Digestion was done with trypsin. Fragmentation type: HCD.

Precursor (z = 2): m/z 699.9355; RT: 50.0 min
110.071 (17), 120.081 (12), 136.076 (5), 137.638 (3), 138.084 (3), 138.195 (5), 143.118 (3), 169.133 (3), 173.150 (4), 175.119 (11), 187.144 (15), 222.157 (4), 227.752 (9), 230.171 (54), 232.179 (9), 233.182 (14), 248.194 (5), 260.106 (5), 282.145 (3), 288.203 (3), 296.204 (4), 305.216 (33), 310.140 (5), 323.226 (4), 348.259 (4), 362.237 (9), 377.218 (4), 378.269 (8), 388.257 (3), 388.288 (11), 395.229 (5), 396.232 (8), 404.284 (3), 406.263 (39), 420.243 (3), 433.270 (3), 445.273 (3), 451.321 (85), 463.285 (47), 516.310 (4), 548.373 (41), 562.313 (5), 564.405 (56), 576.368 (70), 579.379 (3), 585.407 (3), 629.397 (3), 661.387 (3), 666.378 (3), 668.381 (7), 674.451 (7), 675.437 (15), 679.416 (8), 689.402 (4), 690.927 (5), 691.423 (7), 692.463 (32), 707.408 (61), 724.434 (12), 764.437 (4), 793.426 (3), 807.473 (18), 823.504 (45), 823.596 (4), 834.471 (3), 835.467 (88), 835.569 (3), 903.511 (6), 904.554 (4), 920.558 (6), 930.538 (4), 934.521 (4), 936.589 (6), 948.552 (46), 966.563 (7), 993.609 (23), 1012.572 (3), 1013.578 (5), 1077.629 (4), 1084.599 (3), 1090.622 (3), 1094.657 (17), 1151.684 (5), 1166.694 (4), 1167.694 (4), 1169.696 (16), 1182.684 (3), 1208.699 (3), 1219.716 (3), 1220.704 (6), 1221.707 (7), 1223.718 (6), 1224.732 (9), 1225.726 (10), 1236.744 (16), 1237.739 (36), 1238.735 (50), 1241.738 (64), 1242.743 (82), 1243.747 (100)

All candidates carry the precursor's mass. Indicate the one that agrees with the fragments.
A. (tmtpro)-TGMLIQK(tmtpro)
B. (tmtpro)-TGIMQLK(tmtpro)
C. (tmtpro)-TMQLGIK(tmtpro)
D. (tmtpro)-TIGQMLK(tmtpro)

Option B, (tmtpro)-TGIMQLK(tmtpro). How many b and y ions does each candidate match? 9 for A, 12 for B, 6 for C and 8 for D.

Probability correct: 0.99
Ions assigned:
int. MQ	260.106
tag ion	305.216
a1+	378.269
b1+	406.263
b2-H2O+	445.273
y1+	451.321
b2+	463.285
a3+	548.373
y2+	564.405
b3+	576.368
y3-H2O+	674.451
y3-NH3+	675.437
a4+	679.416
b4-H2O+	689.402
p-H2O++	690.927
p-NH3++	691.423
y3+	692.463
b4+	707.408
a5+	807.473
y4+	823.504
b5+	835.467
a6+	920.558
b6-H2O+	930.538
y5+	936.589
b6+	948.552
y6+	993.609